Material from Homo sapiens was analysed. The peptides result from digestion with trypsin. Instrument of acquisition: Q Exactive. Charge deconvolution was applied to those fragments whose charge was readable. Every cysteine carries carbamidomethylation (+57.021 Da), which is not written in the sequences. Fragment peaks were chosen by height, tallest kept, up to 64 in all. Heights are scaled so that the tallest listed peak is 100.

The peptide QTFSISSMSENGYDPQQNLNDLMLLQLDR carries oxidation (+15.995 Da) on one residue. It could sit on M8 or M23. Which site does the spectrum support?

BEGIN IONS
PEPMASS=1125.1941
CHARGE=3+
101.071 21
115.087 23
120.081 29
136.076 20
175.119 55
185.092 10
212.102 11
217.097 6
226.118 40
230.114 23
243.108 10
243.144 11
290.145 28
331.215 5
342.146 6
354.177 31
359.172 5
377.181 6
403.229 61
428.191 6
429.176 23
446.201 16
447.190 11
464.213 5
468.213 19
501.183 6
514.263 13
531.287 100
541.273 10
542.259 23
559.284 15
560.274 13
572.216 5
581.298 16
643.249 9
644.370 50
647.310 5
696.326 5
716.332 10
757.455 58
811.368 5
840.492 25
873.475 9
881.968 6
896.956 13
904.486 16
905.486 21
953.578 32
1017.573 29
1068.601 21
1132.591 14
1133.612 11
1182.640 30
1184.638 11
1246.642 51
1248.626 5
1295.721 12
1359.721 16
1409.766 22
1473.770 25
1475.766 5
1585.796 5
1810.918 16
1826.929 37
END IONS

Localized to M23: QTFSISSMSENGYDPQQNLNDLM[+15.9949]LLQLDR. y8 at 1017.573, y10 at 1246.642 and y15 at 1826.929 can be explained by M23 but not by M8.

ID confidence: 0.99
Labelled peaks: 531.287: y4; 403.229: y3; 757.455: y6; 175.119: y1; 1246.642: y10; 644.370: y5; 226.118: PQ internal; 1826.929: y15; 953.578: y8-CH4SO; 354.177: PQQ internal; 1182.640: y10-CH4SO; 1017.573: y8; 120.081: imm. F; 290.145: y2; 840.492: y7-CH4SO; 1473.770: y12; 230.114: b2; 1409.766: y12-CH4SO; 1068.601: y9-CH4SO; 101.071: a1; 136.076: imm. Y; 904.486: y7; 446.201: b4-H2O; 581.298: PQQNL internal; 1359.721: y11; 559.284: b5-H2O; 1132.591: y9; 514.263: y4-NH3; 560.274: b5-NH3; 1295.721: y11-CH4SO; 212.102: b2-H2O; 447.190: b4-NH3; 243.108: QN internal; 377.181: b3; 464.213: b4; 359.172: b3-H2O